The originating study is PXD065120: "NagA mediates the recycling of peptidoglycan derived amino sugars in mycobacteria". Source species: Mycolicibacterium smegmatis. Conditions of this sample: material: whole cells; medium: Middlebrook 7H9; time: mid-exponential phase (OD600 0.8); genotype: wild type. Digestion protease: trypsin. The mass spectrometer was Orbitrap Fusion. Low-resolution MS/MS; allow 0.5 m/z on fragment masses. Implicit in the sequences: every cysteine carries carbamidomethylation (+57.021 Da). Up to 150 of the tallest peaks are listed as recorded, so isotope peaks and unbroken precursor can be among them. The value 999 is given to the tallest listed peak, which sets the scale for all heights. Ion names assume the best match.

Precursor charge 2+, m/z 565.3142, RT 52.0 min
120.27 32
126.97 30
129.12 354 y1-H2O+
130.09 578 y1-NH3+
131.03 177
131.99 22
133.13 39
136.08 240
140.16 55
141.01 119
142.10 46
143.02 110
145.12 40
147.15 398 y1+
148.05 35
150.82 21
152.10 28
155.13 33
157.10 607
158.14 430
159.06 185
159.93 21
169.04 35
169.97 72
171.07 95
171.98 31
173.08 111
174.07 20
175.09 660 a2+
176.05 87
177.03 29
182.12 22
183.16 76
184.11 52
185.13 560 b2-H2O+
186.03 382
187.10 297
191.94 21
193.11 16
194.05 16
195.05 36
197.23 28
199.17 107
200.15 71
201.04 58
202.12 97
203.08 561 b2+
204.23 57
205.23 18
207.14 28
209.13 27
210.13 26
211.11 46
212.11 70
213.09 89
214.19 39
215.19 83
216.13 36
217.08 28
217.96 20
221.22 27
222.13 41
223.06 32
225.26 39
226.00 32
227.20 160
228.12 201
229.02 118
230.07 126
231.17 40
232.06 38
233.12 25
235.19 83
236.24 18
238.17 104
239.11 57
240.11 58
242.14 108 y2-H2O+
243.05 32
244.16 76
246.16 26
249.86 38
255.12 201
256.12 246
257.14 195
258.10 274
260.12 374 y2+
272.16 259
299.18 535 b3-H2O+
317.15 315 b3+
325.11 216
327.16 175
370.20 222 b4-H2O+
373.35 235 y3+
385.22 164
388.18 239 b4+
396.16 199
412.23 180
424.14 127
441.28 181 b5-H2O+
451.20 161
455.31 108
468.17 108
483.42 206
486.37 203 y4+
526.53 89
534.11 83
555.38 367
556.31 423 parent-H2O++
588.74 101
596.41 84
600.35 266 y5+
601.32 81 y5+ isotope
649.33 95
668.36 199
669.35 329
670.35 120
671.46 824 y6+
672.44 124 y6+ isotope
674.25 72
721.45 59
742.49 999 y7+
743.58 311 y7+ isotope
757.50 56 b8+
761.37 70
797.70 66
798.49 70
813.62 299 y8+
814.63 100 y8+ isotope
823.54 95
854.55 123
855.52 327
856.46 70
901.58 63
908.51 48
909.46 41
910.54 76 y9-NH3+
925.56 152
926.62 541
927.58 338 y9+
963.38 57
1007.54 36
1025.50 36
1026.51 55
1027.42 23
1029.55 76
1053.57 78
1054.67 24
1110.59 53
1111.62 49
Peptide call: SDNAAANLLLK
Match probability: 99%
Not ruled out: none in contention
Modifications: none
Elemental formula: C48H84N14O17
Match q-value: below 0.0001
Protein match: Beta-lactamase (MSMEG_2658, A0QVQ7)
Residues: 132-142
Organism: Mycolicibacterium smegmatis
Measured neutral mass: 1128.614 Da
Stretches of unproven order: S1-D2